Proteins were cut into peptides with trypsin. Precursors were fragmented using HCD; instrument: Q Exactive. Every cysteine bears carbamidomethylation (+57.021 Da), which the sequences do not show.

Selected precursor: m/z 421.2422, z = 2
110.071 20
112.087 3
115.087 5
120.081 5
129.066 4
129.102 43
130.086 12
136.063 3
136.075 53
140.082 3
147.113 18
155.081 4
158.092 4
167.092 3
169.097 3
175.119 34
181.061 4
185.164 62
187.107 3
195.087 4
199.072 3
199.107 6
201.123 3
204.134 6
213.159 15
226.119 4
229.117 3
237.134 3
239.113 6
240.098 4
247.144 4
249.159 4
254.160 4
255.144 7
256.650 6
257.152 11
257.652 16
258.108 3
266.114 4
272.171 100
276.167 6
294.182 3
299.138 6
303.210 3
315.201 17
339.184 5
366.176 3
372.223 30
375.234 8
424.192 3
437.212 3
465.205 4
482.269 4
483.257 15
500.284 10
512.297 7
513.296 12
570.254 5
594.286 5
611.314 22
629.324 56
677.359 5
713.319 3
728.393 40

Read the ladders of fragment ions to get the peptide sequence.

Since the precursor at m/z 421.2422 has charge 2+, its neutral mass is 840.470 Da.

y ladder (C-terminus first), start = water + proton (19.018):
y1 147.113: +128.095 = K
y3 315.201: +168.088 = tentatively A + P, order unknown
y4 372.223: +57.022 = G
y5 500.284: +128.061 = Q
y6 629.324: +129.040 = E
y7 728.393: +99.069 = V
Taking the last y ion from MH+ leaves 113.08 = L/I

Putting the steps together: LVEQG{168.088}K. This is not a full sequence. I and L are not distinguished.

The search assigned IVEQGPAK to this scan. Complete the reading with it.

- PA: calculated 168.090, observed 168.088
The whole peptide comes to 840.471 Da, against 840.470 measured.

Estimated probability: 0.99
Interpreted peaks:
- 129.102: y1-H2O
- 130.086: y1-NH3
- 147.113: y1
- 185.164: a2
- 201.123: y2-NH3
- 213.159: b2
- 226.119: int GPA
- 315.201: y3
- 372.223: y4
- 483.257: y5-NH3
- 500.284: y5
- 611.314: y6-H2O
- 629.324: y6
- 677.359: b7-H2O
- 728.393: y7